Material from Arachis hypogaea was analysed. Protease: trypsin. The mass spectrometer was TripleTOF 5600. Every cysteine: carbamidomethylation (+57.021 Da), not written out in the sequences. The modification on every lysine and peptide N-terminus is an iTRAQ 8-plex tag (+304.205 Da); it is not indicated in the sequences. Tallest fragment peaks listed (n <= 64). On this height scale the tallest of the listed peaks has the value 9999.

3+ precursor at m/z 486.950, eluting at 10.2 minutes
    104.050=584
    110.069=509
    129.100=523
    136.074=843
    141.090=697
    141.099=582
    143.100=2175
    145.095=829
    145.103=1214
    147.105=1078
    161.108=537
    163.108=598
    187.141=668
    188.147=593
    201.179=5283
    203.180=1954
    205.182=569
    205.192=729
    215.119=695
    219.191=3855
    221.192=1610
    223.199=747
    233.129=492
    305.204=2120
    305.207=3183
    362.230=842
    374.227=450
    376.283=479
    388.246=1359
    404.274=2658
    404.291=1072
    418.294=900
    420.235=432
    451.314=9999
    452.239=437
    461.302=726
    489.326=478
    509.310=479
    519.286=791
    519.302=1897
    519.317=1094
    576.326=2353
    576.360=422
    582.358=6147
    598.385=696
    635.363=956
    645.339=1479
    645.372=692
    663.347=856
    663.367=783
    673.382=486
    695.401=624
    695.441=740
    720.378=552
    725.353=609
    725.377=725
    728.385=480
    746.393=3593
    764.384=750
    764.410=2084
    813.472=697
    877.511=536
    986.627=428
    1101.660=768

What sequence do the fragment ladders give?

Converting the precursor at m/z 486.950 (3+) to neutral mass gives 1457.828 Da.

y ions read from the C-terminal end; the starting point is water plus a proton (19.018):
y1 451.314: +432.296 = K(+304.21)
y2 582.358: +131.044 = M
y3 695.441: +113.083 = L/I
From the last y ion up to MH+: 763.39 = a gap, left open

b ladder (N-terminus first), start = proton (1.007):
b1 404.274: +403.267 = V with the terminal +304.21
b2 519.302: +115.028 = D
b3 576.326: +57.024 = G
b4 663.367: +87.041 = S
b5 764.410: +101.043 = T
b6 877.511: +113.101 = L/I
From the last b ion to the whole peptide (MH+ - H2O): 563.31 = a gap, left open

Match: VDGSTIMK, calculated mass 1457.837 Da. Note that the steps do not separate L from I.

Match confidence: 0.99
Fragment ions:
451.314,y1
582.358,y2
695.441,y3
404.274,b1
519.302,b2
576.326,b3
663.367,b4
764.410,b5
877.511,b6
519.286,y7-H2O++
645.339,b4-H2O
746.393,b5-H2O
376.283,a1
635.363,a4